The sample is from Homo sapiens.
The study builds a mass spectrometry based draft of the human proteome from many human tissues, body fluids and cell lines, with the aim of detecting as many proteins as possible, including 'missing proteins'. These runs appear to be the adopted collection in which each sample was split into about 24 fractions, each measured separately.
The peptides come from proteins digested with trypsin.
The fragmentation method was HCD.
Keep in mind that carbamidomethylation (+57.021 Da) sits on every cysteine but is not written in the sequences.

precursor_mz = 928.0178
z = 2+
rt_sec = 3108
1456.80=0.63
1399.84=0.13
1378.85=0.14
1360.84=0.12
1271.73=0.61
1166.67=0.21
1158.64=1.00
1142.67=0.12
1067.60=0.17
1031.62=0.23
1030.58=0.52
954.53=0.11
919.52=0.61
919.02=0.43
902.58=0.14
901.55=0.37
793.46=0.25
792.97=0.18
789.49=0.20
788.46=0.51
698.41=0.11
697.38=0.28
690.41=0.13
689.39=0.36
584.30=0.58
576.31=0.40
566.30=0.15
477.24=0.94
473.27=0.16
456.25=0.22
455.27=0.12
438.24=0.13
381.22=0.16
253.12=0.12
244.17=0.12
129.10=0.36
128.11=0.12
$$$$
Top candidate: (+42.01)-LDKGQIQEIVLVGGSTR
Reliability: 0.99
Modified residues: acetylation on the N-terminus
Calculated mass: 1854.0211 Da
Mass error: -0.0 ppm
Taxon: Homo sapiens
Measured neutral mass: 1854.021 Da
Fragment annotation: 477.24 [y5], 576.31 [y6], 689.39 [y7], 788.46 [y8], 901.55 [y9], 1030.58 [y10], 1158.64 [y11], 1271.73 [y12], 1456.80 [y14], 584.30 [b5], 697.38 [b6], 253.12 [b2-H2O], 381.22 [b3-H2O], 438.24 [b4-H2O], 128.11 [a1], 919.02 [prec-H2O++], 919.52 [prec-H2O++ M+1]